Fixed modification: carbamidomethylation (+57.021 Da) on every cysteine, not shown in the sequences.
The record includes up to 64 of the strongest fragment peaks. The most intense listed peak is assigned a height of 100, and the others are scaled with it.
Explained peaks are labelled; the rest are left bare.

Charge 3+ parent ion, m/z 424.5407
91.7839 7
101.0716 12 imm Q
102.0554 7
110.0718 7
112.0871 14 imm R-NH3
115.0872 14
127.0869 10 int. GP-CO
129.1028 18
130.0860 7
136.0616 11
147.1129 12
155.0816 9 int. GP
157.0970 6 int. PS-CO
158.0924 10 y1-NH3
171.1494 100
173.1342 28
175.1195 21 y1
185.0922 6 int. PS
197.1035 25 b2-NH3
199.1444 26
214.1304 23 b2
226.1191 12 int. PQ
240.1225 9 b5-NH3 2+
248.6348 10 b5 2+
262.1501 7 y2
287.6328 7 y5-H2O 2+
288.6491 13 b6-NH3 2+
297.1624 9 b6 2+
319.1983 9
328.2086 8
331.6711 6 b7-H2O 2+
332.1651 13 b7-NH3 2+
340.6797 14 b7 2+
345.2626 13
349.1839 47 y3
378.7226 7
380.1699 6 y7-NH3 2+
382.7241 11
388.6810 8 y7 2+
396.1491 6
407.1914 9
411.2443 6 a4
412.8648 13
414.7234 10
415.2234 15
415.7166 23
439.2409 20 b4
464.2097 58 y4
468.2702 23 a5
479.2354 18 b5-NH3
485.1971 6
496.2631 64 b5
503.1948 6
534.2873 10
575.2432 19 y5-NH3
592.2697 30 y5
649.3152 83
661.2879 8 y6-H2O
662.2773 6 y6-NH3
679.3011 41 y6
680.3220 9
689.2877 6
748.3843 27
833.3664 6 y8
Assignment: GRPQGPSQDSSR (almost certain, 99%)
Modified residues: none
Calculated monoisotopic mass: 1270.6014 Da
Explained intensity: 54%
Source protein: Filaggrin-2 (Flg2, Q2VIS4)
Stretches of unproven order: G1-R2, P3-Q4

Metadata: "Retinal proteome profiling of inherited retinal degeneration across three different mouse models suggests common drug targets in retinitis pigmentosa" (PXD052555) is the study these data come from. Source species: Mus musculus. Conditions of this sample: material: retina; genotype: Pde6b rd10 homozygous; health: retinitis pigmentosa model; time: postnatal day 38; setting: dark rearing to postnatal day 28, then cyclic light rearing for 9 days; sex: male. Peptides were produced with trypsin as the protease. Run on Q Exactive, fragmented with HCD.